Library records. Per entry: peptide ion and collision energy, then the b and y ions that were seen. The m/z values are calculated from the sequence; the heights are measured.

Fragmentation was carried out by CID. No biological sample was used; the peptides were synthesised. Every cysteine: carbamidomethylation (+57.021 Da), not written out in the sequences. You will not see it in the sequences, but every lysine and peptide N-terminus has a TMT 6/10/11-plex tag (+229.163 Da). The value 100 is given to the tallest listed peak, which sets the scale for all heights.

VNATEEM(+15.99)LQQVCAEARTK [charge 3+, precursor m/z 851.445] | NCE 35
744.409, 50 "b5"
873.452, 100 "b6"
1064.572, 50 "y7"
1112.549, 50 "y17++"

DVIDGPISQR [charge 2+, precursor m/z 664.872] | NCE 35
345.197, 14 "b1"
390.210, 2 "y3"
443.243, 1 "y8++"
444.266, 11 "b2"
557.350, 10 "b3"
600.346, 3 "y5"
657.368, 80 "y6"
672.377, 100 "b4"
729.398, 6 "b5"
772.395, 6 "y7"
885.479, 7 "y8"
939.535, 8 "b7"
984.547, 8 "y9"
1026.567, 2 "b8"
1154.625, 3 "b9"

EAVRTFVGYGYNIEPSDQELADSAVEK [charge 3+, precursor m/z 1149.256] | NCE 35
359.213, 1 "b1"
376.276, 12 "y1"
430.250, 2 "b2"
505.318, 13 "y2"
529.318, 3 "b3"
545.316, 4 "b8++"
604.387, 11 "y3"
626.848, 1 "b9++"
655.359, 4 "b10++"
659.856, 2 "y10++"
675.424, 6 "y4"
685.419, 3 "b4"
717.370, 5 "y11++"
736.890, 6 "b11++"
760.886, 2 "y12++"
762.456, 38 "y5"
786.467, 5 "b5"
793.912, 38 "b12++"
809.412, 19 "y13++"
850.454, 28 "b13++"
873.933, 2 "y14++"
877.483, 26 "y6"
914.975, 100 "b14++"
930.475, 4 "y15++"
933.536, 5 "b6"
948.520, 23 "y7"
963.502, 8 "b15++"
987.497, 21 "y16++"
1007.018, 7 "b16++"
1032.604, 16 "b7"
1061.604, 16 "y8"
1064.531, 90 "b17++"
1069.029, 8 "y17++"
1089.625, 4 "b8"
1097.539, 15 "y18++"
1128.560, 61 "b18++"
1179.071, 4 "y19++"
1190.647, 7 "y9"
1193.082, 25 "b19++"
1207.582, 6 "y20++"
1249.624, 30 "b20++"
1252.689, 11 "b9"
1257.116, 3 "y21++"
1285.142, 16 "b21++"
1309.710, 4 "b10"
1318.705, 28 "y10"
1330.650, 2 "y22++"
1342.656, 65 "b22++"
1381.174, 1 "y23++"
1386.172, 14 "b23++"
1421.690, 14 "b24++"
1433.732, 5 "y11"
1459.224, 2 "y24++"
1471.224, 17 "b25++"
1472.774, 10 "b11"
1508.759, 1 "y25++"
1520.764, 5 "y12"
1535.746, 21 "b26++"
1544.277, 7 "y26++"
1586.816, 5 "b12"
1617.817, 41 "y13"
1699.901, 10 "b13"
1746.859, 7 "y14"
1828.943, 21 "b14"
1859.944, 1 "y15"

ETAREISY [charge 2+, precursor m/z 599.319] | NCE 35
182.081, 12 "y1"
269.113, 55 "y2"
344.203, 52 "b4++"
359.213, 48 "b1"
382.197, 1 "y3"
408.724, 100 "b5++"
460.260, 23 "b2"
465.266, 85 "b6++"
508.782, 99 "b7++"
511.240, 7 "y4"
531.298, 43 "b3"
667.341, 11 "y5"
687.399, 8 "b4"
738.378, 21 "y6"
816.441, 5 "b5"
839.426, 76 "y7"
929.525, 13 "b6"
1016.557, 5 "b7"

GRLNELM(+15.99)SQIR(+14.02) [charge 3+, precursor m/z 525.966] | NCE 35
189.135, 38 "y1"
215.642, 1 "y3++"
222.150, 7 "b2++"
278.692, 3 "b3++"
287.192, 10 "b1"
302.219, 10 "y2"
332.676, 3 "y5++"
335.714, 21 "b4++"
389.218, 4 "y6++"
400.235, 78 "b5++"
430.277, 12 "y3"
443.293, 33 "b2"
453.739, 5 "y7++"
456.777, 52 "b6++"
510.761, 12 "y8++"
517.309, 45 "y4"
530.295, 9 "b7++"
556.377, 4 "b3"
567.303, 2 "y9++"
573.811, 14 "b8++"
637.840, 100 "b9++"
645.353, 4 "y10++"
664.345, 39 "y5"
670.420, 7 "b4"
694.382, 63 "b10++"
777.429, 21 "y6"
799.462, 3 "b5"
906.471, 4 "y7"
912.546, 2 "b6"
1133.598, 1 "y9"
1274.672, 2 "b9"

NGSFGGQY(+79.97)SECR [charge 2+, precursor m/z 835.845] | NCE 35
335.150, 84 "y2"
344.213, 44 "b1"
401.235, 30 "b2"
461.660, 7 "y6++"
464.192, 9 "y3"
488.267, 53 "b3"
490.171, 1 "y7++"
518.681, 2 "y8++"
551.224, 22 "y4"
592.216, 3 "y9++"
635.335, 59 "b4"
664.242, 5 "y11++"
692.357, 61 "b5"
749.378, 33 "b6"
794.254, 53 "y5"
877.437, 47 "b7"
922.312, 6 "y6"
979.334, 58 "y7"
1036.355, 100 "y8"
1120.466, 37 "b8"
1183.424, 42 "y9"
1207.498, 8 "b9"
1270.456, 28 "y10"
1327.477, 42 "y11"
1336.541, 73 "b10"
1496.572, 30 "b11"

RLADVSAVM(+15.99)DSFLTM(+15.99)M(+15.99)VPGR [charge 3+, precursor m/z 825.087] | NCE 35
329.193, 45 "y3"
343.213, 20 "b4++"
428.262, 5 "y4"
471.782, 10 "b7++"
521.316, 20 "b8++"
575.297, 10 "y5"
594.834, 20 "b9++"
652.348, 65 "b10++"
685.419, 20 "b4"
695.864, 20 "b11++"
716.817, 5 "y12++"
722.332, 10 "y6"
766.351, 10 "y13++"
769.398, 50 "b12++"
784.488, 20 "b5"
801.870, 10 "y14++"
876.464, 20 "b14++"
894.920, 5 "y16++"
936.464, 20 "y8"
942.557, 15 "b7"
949.981, 10 "b15++"
987.952, 5 "y18++"
1023.499, 20 "b16++"
1041.625, 45 "b8"
1073.033, 100 "b17++"
1083.533, 10 "y9"
1121.560, 5 "b18++"
1150.070, 20 "b19++"
1170.565, 15 "y10"
1303.688, 5 "b10"